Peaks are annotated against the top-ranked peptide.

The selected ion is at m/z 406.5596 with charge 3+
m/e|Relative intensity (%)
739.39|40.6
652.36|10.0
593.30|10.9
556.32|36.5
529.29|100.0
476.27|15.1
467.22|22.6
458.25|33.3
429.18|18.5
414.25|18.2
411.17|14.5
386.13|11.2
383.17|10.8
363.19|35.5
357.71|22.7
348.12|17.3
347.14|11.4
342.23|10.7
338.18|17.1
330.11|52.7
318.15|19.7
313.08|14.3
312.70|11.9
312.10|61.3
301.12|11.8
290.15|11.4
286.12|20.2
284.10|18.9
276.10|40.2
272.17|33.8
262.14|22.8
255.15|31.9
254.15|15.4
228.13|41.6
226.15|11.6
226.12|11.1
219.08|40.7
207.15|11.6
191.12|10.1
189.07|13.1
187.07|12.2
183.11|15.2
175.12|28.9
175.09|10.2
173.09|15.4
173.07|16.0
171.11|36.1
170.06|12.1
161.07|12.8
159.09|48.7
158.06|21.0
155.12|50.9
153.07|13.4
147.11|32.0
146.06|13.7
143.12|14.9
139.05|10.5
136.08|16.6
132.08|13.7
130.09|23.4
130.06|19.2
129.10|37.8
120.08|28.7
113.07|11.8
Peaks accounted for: 147.11: y1 +K; 262.14: y2 +D; 363.19: y3 +T; 476.27: y4 +L; 342.23: b2 +[+57.0215]-RK; 556.32: b4 +VD; 129.10: y1-18; 130.09: y1-17; 173.09: y3-18^2; 159.09: imm. W
Proposed peptide: [+57.0215]-RKVDWLTDK
Posterior probability: 30%
Also possible: RK[+57.0215]VDWLTDK 20%; something unlisted 50%
Positional isomers that this scan does not fully resolve.
Observed mass: 1216.657 Da

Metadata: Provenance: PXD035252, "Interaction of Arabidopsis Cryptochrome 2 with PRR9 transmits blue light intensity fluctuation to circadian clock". The sample was taken from Arabidopsis thaliana. The sample was digested using trypsin. MS2 spectra: HCD, acquired on Orbitrap Fusion Lumos.